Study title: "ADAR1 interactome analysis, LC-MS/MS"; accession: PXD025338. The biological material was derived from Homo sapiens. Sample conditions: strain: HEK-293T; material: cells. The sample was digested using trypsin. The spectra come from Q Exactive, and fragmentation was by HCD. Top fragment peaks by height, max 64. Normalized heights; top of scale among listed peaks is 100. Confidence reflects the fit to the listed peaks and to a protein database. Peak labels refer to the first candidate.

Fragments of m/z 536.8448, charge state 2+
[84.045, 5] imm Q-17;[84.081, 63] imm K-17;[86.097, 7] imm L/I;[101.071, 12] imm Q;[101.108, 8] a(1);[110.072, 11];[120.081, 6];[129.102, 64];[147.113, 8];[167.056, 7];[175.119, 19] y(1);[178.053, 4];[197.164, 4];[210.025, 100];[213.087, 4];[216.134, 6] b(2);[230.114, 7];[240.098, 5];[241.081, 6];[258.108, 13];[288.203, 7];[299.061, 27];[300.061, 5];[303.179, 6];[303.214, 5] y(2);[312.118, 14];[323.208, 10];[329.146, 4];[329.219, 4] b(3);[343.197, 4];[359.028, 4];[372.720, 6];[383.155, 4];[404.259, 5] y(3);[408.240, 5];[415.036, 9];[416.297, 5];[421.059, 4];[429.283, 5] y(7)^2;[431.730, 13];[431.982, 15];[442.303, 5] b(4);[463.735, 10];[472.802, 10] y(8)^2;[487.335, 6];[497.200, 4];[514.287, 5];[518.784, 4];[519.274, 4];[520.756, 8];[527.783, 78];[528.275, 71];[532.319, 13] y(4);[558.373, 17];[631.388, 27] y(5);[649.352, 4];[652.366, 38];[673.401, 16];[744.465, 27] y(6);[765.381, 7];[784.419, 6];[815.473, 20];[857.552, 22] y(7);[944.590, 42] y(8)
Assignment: KSLLVQTKR
Chance of being right: 0.99
Modifications: none; Calculated monoisotopic mass: 1071.6764 Da; Mass error: -1.3 ppm; Share of listed intensity explained: 29%; Organism: Homo sapiens; Residues whose order the peaks leave open: none